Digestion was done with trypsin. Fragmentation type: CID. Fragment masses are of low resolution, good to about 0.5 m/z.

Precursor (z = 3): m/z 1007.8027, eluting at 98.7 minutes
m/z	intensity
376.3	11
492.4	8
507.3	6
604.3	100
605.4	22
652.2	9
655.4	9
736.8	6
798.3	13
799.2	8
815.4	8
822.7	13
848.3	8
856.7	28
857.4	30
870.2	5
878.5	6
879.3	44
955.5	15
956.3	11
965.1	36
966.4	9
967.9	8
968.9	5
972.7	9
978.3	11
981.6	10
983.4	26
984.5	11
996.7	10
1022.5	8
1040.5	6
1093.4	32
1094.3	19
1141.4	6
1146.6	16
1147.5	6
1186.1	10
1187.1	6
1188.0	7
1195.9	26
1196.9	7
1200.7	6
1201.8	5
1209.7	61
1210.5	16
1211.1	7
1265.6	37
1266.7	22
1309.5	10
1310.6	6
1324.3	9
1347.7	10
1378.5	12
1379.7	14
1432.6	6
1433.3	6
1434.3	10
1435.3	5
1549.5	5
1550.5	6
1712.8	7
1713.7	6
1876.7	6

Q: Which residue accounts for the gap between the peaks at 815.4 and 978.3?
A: For a gap of 162.9, the match is tyrosine (Y), with residue mass 163.1.

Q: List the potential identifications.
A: [TMT6plex]-VC[Carbamidomethyl]YYYDGDIGNYYYGQGHPMK[TMT6plex]
Probability: 99%
Competing matches: nothing close

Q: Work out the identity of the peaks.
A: 376.3 is y_1 | 492.4 is y_7++ | 507.3 is y_2 | 604.3 is y_3 | 605.4 is y_3 isotope | 652.2 is b_3 | 655.4 is y_9++ | 736.8 is y_10++ | 798.3 is y_5 | 799.2 is y_5 isotope | 815.4 is b_4 | 822.7 is y_12++ | 848.3 is b_12-H2O++ or b_12-NH3++ | 856.7 is b_12++ | 879.3 is y_13++ | 965.1 is y_15++ | 966.4 is y_7-NH3 | 978.3 is b_5 | 983.4 is y_7 | 984.5 is y_7 isotope | 1022.5 is y_16++ | 1093.4 is b_6 | 1094.3 is b_6 isotope | 1146.6 is y_8 | 1147.5 is y_8 isotope | 1209.7 is b_18++ | 1265.6 is b_8 | 1266.7 is b_8 isotope | 1309.5 is y_9 | 1310.6 is y_9 isotope | 1378.5 is b_9 | 1549.5 is b_11 | 1550.5 is b_11 isotope | 1712.8 is b_12 | 1713.7 is b_12 isotope

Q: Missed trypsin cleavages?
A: Count: 0.

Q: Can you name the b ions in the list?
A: b3, b4, b5, b6, b8, b9, b11, b12 and b18.

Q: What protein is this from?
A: Histone deacetylase 2 (Hdac2, P70288), residues 12 to 32.

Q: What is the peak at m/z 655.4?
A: m/z 655.4 is y_9++: the last 9 residues (YYGQGHPMK), charge 2+.